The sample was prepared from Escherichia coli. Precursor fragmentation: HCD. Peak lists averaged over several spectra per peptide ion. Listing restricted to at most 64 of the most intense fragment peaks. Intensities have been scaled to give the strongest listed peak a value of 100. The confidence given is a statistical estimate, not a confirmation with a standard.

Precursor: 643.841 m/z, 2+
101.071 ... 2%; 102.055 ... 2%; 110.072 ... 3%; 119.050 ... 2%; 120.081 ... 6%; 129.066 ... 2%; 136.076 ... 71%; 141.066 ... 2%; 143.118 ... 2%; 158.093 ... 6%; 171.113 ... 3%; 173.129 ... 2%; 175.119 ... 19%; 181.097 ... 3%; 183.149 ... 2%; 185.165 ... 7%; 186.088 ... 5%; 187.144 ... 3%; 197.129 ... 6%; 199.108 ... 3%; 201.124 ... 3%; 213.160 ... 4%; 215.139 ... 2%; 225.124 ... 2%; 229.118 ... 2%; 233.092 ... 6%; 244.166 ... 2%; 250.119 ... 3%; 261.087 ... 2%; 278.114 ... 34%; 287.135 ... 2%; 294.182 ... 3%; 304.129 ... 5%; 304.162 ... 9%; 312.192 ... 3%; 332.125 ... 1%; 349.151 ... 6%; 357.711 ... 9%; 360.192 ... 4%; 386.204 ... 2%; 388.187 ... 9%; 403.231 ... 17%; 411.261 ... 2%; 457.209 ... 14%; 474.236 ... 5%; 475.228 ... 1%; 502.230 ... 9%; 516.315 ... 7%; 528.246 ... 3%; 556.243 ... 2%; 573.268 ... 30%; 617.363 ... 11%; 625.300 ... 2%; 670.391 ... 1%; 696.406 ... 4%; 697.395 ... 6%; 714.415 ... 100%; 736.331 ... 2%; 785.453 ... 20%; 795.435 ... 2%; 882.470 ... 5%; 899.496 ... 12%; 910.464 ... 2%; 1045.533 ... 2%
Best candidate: Q(pyro)LYNAPTIVER (confidence 99%)
Elemental formula: C58H91N15O18
Matched intensity: 87%
Protein match: CTP synthase (pyrG, P0A7E5)
Organism: Escherichia coli
Labelled peaks:
102.055  imm. E
136.076  imm. Y
158.093  y1-17
171.113  int. PT-28
175.119  y1
181.097  int. PT-18
185.165  int. IV-28
186.088  int. NA
187.144  int. TI-28
197.129  a2
199.108  int. PT
201.124  int. VE-28
213.160  int. IV
215.139  int. TI
225.124  b2
229.118  int. VE
250.119  int. YN-28
278.114  int. YN
287.135  y2-17
294.182  int. PTI-18
304.162  y2
312.192  int. PTI
349.151  int. YNA
357.711  y6^2+
360.192  a3
386.204  y3-17
388.187  b3
403.231  y3
411.261  int. PTIV
474.236  a4
502.230  b4
516.315  y4
556.243  b5-17
573.268  b5
617.363  y5
696.406  y6-18
697.395  y6-17
714.415  y6
785.453  y7
882.470  y8-17
899.496  y8
1045.533  y9-17